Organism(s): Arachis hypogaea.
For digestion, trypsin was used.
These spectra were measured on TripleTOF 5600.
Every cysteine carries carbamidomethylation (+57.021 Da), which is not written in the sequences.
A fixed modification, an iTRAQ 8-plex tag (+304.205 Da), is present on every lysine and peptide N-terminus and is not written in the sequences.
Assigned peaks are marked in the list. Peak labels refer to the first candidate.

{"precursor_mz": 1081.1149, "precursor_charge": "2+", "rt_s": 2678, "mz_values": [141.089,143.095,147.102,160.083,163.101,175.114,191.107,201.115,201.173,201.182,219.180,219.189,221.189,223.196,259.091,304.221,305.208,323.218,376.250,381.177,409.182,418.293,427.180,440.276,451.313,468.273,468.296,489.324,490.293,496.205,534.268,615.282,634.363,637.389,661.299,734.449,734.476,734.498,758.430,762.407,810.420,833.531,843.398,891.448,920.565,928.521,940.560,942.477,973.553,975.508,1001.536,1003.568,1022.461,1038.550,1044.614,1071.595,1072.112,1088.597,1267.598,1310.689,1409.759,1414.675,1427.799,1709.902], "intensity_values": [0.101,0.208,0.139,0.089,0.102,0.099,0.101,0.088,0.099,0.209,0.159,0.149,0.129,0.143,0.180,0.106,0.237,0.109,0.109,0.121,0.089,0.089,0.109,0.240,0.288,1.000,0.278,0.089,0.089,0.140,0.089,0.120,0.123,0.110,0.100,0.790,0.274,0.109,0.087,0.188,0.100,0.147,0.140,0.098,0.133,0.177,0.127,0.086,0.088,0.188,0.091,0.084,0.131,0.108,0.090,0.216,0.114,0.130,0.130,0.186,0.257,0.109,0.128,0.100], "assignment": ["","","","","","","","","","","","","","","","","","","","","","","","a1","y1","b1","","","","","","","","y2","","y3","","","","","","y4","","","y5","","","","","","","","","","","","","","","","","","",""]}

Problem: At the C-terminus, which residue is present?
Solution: Lysine (K)

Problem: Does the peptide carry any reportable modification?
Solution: Negative.

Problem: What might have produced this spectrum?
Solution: YPSFEEALSVPWK
Confidence: firm

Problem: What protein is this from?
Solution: Ubiquitin-like 1-activating enzyme E1A (Ahy_A06g027398, A0A445CNJ3), residues 191 to 203.